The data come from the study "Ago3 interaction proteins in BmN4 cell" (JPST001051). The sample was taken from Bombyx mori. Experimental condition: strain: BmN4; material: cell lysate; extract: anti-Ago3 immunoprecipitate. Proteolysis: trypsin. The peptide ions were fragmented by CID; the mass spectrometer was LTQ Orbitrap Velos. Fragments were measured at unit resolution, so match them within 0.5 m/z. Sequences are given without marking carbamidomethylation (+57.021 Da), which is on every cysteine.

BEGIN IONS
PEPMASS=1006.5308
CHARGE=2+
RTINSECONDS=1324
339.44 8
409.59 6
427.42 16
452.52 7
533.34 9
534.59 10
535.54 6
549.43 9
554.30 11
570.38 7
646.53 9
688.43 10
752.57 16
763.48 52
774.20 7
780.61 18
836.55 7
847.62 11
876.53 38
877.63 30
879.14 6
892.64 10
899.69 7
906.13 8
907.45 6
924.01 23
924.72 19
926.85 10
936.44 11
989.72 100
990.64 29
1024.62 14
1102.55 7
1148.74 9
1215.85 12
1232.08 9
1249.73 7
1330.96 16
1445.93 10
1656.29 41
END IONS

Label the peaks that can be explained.
ion	m/z
b4-18	339.44
y4	533.34
b6-18	549.43
y6	763.48
y7	876.53
y15^2	879.14
b9-18	892.64
y8	989.72
y8 iso1	990.64
y9	1102.55
y10	1215.85
b12-18	1232.08
b12	1249.73
y11	1330.96
y12	1445.93
y14	1656.29

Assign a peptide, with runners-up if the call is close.
LAATPLDDLILLDDETQR - 99%

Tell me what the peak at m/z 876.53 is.
At m/z 876.53: y7, corresponding to the last 7 residues (LDDETQR), charge 1+.

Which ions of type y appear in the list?
y4, y6, y7, y8, y9, y10, y11, y12, y14 and y15.

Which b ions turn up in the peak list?
b12.

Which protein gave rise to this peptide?
Class II aldolase/adducin N-terminal domain-containing protein (A0A8R2RAS1), residues 305 to 322; it is shared, with other genes numbering 13.